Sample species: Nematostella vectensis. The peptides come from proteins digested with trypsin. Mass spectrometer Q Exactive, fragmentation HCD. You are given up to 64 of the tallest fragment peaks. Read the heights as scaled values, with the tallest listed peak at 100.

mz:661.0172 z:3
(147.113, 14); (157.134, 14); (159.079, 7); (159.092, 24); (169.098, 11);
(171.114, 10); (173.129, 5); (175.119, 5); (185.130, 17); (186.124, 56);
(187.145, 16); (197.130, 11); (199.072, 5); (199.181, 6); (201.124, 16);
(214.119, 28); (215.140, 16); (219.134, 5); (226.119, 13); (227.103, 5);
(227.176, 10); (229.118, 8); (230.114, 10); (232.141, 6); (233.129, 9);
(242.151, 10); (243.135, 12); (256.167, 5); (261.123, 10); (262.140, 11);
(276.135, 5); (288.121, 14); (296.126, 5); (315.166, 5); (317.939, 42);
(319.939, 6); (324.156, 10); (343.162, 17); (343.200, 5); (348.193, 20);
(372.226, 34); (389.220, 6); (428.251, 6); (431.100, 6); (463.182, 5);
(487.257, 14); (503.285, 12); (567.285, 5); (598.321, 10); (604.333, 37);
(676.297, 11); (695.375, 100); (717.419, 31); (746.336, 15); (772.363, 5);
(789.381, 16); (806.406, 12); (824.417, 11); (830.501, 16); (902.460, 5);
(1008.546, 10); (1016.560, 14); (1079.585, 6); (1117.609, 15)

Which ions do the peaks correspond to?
{"y_1+ +K": 147.113, "y_3+ +PQ": 372.226, "y_5+ +PE": 598.321, "y_6+ +P": 695.375, "y_6++": 348.193, "y_7+ +E": 824.417, "y_9+ +AL": 1008.546, "y_10+ +A": 1079.585, "b_2+ +NV": 214.119, "b_6+": 676.297, "b_7+ +I": 789.381, "b_8+ +L": 902.460, "y_7-H2O+": 806.406, "a_2+": 186.124, "int(LAA)": 256.167, "int(EPP)": 324.156, "int(FDEA)": 463.182}

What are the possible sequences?
NVFDEAILAALEPPEPQK (confident)